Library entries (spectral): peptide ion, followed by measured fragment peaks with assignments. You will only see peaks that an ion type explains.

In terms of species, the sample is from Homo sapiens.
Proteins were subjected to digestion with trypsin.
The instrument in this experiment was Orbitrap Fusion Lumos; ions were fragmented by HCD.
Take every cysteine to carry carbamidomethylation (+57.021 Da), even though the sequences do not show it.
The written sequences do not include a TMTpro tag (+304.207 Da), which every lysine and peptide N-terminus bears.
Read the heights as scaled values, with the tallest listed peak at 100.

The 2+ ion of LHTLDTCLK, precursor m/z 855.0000
m/z 305.214 relInt 30 label cleaved tag, m/z 390.303 relInt 32 label a1, m/z 418.298 relInt 100 label b1
m/z 451.320 relInt 50 label y1, m/z 555.357 relInt 54 label b2, m/z 564.404 relInt 24 label y2
m/z 656.405 relInt 39 label b3, m/z 724.435 relInt 23 label y3, m/z 769.489 relInt 25 label b4
m/z 825.482 relInt 67 label y4, m/z 845.994 relInt 42 label precursor-H2O++, m/z 884.516 relInt 75 label b5
m/z 940.509 relInt 47 label y5, m/z 1053.593 relInt 41 label y6, m/z 1154.640 relInt 56 label y7
m/z 1258.678 relInt 26 label b8, m/z 1291.699 relInt 73 label y8
Probability correct: 99%

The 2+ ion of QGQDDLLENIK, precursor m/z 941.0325
m/z 305.215 relInt 37 label cleaved tag, m/z 433.274 relInt 48 label b1, m/z 451.321 relInt 100 label y1
m/z 564.406 relInt 32 label y2, m/z 618.353 relInt 14 label b3, m/z 678.448 relInt 46 label y3
m/z 733.382 relInt 31 label b4, m/z 807.490 relInt 34 label y4, m/z 848.409 relInt 75 label b5
m/z 920.574 relInt 23 label y5, m/z 932.028 relInt 25 label precursor-H2O++, m/z 932.524 relInt 35 label precursor-NH3++
m/z 961.492 relInt 51 label b6, m/z 1033.660 relInt 32 label y6, m/z 1074.576 relInt 48 label b7
m/z 1148.686 relInt 24 label y7, m/z 1203.618 relInt 42 label b8, m/z 1317.663 relInt 46 label b9
m/z 1430.749 relInt 39 label b10, m/z 1448.790 relInt 29 label y10
Probability correct: 99%

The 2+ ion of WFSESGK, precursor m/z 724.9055
m/z 305.214 relInt 57 label cleaved tag, m/z 451.320 relInt 36 label y1, m/z 463.299 relInt 47 label a1
m/z 491.294 relInt 100 label b1, m/z 508.342 relInt 55 label y2, m/z 595.374 relInt 73 label y3
m/z 610.368 relInt 13 label a2, m/z 638.362 relInt 49 label b2, m/z 715.900 relInt 17 label precursor-H2O++
m/z 811.448 relInt 68 label y5, m/z 826.443 relInt 14 label a4, m/z 854.437 relInt 56 label b4
m/z 941.469 relInt 27 label b5, m/z 958.516 relInt 100 label y6, m/z 998.489 relInt 17 label b6
Probability correct: 98%

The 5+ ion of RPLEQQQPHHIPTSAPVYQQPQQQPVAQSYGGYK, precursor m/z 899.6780
m/z 136.076 relInt 27 label imm Y, m/z 226.118 relInt 34 label internal-QP, m/z 257.124 relInt 22 label internal-QQ
m/z 354.177 relInt 49 label internal-QQP, m/z 451.320 relInt 47 label y1, m/z 482.235 relInt 51 label internal-QQQP
m/z 519.285 relInt 26 label b10+++, m/z 556.980 relInt 29 label b11+++, m/z 614.383 relInt 22 label y2
m/z 671.405 relInt 32 label y3, m/z 675.703 relInt 30 label b15+++, m/z 709.895 relInt 37 label b9++
m/z 728.426 relInt 100 label y4, m/z 741.077 relInt 47 label b17+++, m/z 741.411 relInt 69 label b17+++ 13C
m/z 778.424 relInt 56 label b10++, m/z 795.431 relInt 22 label b18+++, m/z 834.966 relInt 85 label b11++
m/z 838.117 relInt 39 label b19+++, m/z 880.803 relInt 45 label b20+++, m/z 881.138 relInt 80 label b20+++ 13C
m/z 891.490 relInt 46 label y5, m/z 978.521 relInt 61 label y6, m/z 1004.544 relInt 19 label b15-NH3++
m/z 1013.051 relInt 41 label b15++, m/z 1106.580 relInt 26 label y7, m/z 1111.112 relInt 27 label b17++
m/z 1177.616 relInt 34 label y8, m/z 1192.643 relInt 19 label b18++, m/z 1193.143 relInt 33 label b18++ 13C
m/z 1256.672 relInt 20 label b19++, m/z 1257.174 relInt 35 label b19++ 13C, m/z 1320.702 relInt 33 label b20++
m/z 1321.203 relInt 77 label b20++ 13C, m/z 1373.738 relInt 65 label y10
Probability correct: 99%